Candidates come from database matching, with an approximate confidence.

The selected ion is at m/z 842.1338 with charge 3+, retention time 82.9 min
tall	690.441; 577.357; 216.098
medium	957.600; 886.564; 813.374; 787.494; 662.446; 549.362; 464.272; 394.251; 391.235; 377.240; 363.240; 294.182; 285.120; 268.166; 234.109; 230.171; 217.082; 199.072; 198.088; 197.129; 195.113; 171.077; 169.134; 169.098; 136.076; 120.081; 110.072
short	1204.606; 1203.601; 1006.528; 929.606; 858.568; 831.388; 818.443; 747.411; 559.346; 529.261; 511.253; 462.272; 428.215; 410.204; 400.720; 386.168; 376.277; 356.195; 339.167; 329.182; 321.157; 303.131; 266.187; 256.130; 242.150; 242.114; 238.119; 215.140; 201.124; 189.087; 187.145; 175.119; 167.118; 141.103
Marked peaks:
234.109,y2 +QS
377.240,b1 +[+229.1629]-F
464.272,b2 +S
577.357,b3 +I
690.441,b4 +I
787.494,b5 +P
886.564,b6 +V
957.600,b7 +A
216.098,y2-H2O
217.082,y2-NH3
329.182,y3-H2O
559.346,b3-H2O
549.362,a3
662.446,a4
858.568,a6
929.606,a7
141.103,internal AP-CO
167.118,internal PP-CO
169.098,internal AP
169.134,internal PV-CO
171.077,internal ST-H2O
187.145,internal TI-CO
189.087,internal ST
195.113,internal PP
197.129,internal PV
201.124,internal SI
215.140,internal TI
238.119,internal PAS-H2O
242.150,internal IQ
256.130,internal PAS
268.166,internal PVA
285.120,internal TSN-H2O
294.182,internal PPV
303.131,internal TSN
391.235,internal PPPV
428.215,internal PASTA
462.272,internal PVAPP
529.261,internal PASTAT
120.081,Imm-F
230.171,whole tag
Candidate sequences:
1. [+229.1629]-FSIIPVAPPPVPASTATSNTIQS, high, 90%
Precursor error: +0.3 ppm; Explained intensity: 84%; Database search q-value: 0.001

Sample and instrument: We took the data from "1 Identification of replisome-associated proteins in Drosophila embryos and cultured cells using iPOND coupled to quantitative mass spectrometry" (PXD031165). Source species: Drosophila melanogaster. The sample: extract: iPOND streptavidin pull-down of EdU-labelled nascent chromatin; multiplexed conditions: EdU pulse and thymidine chase replicates. Proteolysis: trypsin. Spectra were acquired by HCD fragmentation.